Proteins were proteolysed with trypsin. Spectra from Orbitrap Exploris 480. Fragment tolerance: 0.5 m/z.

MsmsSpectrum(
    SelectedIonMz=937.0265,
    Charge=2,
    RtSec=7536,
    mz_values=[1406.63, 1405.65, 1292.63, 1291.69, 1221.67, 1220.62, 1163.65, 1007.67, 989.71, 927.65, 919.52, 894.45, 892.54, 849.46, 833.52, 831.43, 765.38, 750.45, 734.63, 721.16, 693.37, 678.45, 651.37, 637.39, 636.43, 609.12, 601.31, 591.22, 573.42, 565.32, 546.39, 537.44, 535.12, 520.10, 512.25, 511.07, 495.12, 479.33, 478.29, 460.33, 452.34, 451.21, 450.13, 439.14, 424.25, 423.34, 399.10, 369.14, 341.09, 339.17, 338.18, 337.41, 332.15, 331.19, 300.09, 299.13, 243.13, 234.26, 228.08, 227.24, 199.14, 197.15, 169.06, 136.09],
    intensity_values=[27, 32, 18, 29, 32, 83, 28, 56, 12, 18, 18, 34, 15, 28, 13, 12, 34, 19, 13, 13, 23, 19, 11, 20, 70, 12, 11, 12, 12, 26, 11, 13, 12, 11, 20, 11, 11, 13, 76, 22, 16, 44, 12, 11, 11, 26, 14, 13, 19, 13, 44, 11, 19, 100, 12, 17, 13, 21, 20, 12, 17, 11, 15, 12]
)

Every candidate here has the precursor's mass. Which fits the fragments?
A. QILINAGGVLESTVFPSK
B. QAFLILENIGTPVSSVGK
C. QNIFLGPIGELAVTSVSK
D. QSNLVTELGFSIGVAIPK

The answer is A, QILINAGGVLESTVFPSK. Matches (b and y ions) = 11 for A, 3 for B, 3 for C and 1 for D.

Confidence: 0.99
Fragment matches: y2 = 234.26 | y3 = 331.19 | y4 = 478.29 | y6 = 678.45 | y7 = 765.38 | y8 = 894.45 | y9 = 1007.67 | y11 = 1163.65 | y12 = 1220.62 | y13 = 1291.69 | y14 = 1405.65 | y4-H2O = 460.33 | b3-NH3 = 338.18 | b4-NH3 = 451.21 | b5-NH3 = 565.32 | b6-NH3 = 636.43 | b7-NH3 = 693.37 | b8-NH3 = 750.45 | b9-NH3 = 849.46 | b4-NH3 13C = 452.34 | y4 13C = 479.33 | b6-NH3 13C = 637.39 | y12 13C = 1221.67 | y13 13C = 1292.63 | y14 13C = 1406.63